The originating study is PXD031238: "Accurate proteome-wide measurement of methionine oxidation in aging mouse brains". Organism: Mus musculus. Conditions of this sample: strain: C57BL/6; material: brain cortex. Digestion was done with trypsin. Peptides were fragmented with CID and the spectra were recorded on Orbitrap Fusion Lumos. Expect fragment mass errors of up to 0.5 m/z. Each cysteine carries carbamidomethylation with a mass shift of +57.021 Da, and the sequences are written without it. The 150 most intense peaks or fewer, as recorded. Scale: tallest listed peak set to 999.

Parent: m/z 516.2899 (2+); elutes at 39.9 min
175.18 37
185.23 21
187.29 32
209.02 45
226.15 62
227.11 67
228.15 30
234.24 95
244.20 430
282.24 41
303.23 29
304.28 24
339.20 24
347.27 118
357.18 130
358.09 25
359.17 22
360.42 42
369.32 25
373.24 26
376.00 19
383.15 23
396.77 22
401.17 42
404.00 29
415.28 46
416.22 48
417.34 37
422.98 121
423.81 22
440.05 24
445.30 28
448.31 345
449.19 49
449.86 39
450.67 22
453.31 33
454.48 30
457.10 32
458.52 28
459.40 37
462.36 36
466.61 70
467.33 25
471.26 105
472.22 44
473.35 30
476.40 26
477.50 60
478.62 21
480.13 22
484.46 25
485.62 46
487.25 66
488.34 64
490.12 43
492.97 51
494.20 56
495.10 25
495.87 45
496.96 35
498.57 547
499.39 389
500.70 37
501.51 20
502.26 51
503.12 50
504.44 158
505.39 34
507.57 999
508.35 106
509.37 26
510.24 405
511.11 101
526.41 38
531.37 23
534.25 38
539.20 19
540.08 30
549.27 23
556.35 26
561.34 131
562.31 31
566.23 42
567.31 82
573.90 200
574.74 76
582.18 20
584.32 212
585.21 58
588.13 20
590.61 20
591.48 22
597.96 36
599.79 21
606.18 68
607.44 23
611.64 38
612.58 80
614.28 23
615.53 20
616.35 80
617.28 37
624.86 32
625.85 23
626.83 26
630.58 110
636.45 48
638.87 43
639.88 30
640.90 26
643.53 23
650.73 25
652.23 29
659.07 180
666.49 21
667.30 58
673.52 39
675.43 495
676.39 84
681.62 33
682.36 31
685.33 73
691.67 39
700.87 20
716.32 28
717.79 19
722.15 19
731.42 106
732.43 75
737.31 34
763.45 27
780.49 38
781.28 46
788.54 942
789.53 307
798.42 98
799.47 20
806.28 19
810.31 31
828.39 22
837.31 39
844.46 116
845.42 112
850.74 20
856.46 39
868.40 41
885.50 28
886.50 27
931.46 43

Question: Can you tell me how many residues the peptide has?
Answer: 9 residues long.

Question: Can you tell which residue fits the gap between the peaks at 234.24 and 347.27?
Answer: The peaks are 113.03 apart, matching leucine or isoleucine (L/I) with residue mass 113.08.

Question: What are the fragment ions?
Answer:
- b2-18, 226.15
- b2-17, 227.11
- y2, 234.24
- b2, 244.20
- b3-18, 339.20
- y3, 347.27
- b3, 357.18
- b3 isotope, 358.09
- y4, 448.31
- y4 isotope, 449.19
- b4, 471.26
- b4 isotope, 472.22
- prec-18(2+), 507.57
- y5, 561.34
- y5 isotope, 562.31
- b5-17, 567.31
- b5, 584.32
- b5 isotope, 585.21
- y6, 675.43
- y6 isotope, 676.39
- b6, 685.33
- b7-18, 780.49
- y7, 788.54
- y7 isotope, 789.53
- b7, 798.42
- b7 isotope, 799.47
- b8, 885.50

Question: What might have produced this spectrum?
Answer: DQLNITLSK
Confidence: secure, 99%